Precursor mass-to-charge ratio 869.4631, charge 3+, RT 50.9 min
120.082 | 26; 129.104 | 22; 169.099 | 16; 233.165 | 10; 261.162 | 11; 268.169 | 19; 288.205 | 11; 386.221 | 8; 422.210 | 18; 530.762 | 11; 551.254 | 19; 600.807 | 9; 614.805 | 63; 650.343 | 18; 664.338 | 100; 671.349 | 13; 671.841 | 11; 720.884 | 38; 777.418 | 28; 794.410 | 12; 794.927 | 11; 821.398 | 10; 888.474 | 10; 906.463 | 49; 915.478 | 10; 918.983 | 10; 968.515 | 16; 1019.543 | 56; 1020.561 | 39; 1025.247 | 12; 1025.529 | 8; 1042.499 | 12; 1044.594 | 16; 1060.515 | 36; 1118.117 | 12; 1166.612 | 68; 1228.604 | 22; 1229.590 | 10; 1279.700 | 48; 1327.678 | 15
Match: KAWKGSGETDPAVLFLELLESGMK (fairly high, 90%)
Backbone bonds with an ion: 11 of 23; From protein: Alanine--tRNA ligase (alaS, A0A4P6HHZ8); Order not fixed by the main ion series: K1-W3, K4-D10, P11-A12, S21-K24
Assigned peaks:
120.08 → Imm-F
129.10 → y1-H2O
169.10 → PA internal
233.17 → LF-CO internal
261.16 → LF internal
268.17 → PAV internal
386.22 → b3
422.21 → y4
530.76 → b10^2
551.25 → y5
614.81 → b12^2
664.34 → y6
720.88 → b14^2
777.42 → y7
794.41 → b15^2
906.46 → y8
915.48 → b17^2
1019.54 → y9
1042.50 → b10-H2O
1060.52 → b10
1166.61 → y10
1228.60 → b12
1279.70 → y11
1327.68 → b13

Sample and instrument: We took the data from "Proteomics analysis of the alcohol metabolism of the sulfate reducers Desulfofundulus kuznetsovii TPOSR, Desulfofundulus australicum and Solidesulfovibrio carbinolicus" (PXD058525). Experimental condition: material: cells; genotype: wild type; treatment: electron donor: ethanol; dose: 20 mM; medium: sulfate basal medium with cobalt and vitamin B12; time: mid-exponential phase. The digestion used trypsin. Mass spectrometer: Orbitrap Exploris 480. Fragmentation method: HCD.